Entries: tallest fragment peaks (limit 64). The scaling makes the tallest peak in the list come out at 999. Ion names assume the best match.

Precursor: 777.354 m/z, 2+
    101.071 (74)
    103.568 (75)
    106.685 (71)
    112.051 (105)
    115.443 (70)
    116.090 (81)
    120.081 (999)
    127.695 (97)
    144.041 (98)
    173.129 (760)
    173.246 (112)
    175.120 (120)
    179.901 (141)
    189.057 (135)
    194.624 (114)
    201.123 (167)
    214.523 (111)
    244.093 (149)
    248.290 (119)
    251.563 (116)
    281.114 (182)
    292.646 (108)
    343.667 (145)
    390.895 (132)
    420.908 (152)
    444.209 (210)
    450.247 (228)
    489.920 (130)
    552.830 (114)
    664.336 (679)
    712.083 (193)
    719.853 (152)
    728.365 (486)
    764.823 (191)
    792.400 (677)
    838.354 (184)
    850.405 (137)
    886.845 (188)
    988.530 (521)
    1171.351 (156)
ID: no peptide assigned
Neutral mass: 1552.693 Da

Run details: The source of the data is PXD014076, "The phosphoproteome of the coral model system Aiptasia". The sample analysed here came from Exaiptasia diaphana. Protease for the digest: trypsin. The peak lists were processed by MaxQuant, which moves fragments of known charge to their 1+ m/z.